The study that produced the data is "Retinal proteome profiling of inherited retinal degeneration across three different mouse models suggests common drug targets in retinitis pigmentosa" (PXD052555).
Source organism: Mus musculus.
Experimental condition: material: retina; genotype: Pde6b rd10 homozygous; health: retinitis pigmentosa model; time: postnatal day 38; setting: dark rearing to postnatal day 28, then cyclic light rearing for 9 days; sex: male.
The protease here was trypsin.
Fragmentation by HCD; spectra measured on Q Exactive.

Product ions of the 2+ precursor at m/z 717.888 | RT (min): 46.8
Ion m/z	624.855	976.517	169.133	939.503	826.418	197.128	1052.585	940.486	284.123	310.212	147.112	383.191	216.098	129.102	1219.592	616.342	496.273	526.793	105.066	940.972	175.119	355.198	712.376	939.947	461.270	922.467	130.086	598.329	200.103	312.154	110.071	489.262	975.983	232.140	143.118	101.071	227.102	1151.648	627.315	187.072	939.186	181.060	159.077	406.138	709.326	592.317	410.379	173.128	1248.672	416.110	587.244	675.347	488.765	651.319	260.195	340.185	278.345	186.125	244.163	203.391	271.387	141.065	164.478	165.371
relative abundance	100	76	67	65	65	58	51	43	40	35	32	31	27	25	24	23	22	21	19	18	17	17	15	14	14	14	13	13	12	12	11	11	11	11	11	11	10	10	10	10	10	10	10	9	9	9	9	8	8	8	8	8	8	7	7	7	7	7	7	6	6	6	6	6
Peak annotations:
147.112: y1 +K
260.195: y2 +L
461.270: y4 +SN
598.329: y5 +H
712.376: y6 +N
826.418: y7 +N
939.503: y8 +L
1052.585: y9 +L
526.793: y9(2+)
1151.648: y10 +V
624.855: y11(2+) +P
187.072: b2 +AD
284.123: b3 +P
383.191: b4 +V
496.273: b5 +L
129.102: y1-H2O
130.086: y1-NH3
922.467: y8-NH3
616.342: y11-NH3(2+)
159.077: a2
355.198: a4
169.133: internal PV-CO
197.128: internal PV
310.212: internal PVL
312.154: internal DPV
110.071: imm(H)
Rank 1: ADPVLLNNHSNLK (confidence 99%)
Mods: none | Calculated monoisotopic mass: 1433.7627 Da | Matched intensity: 61% | Organism: Mus musculus | Measured neutral mass: 1433.761 Da | Residues the ladder does not order: A1-D2, S10-N11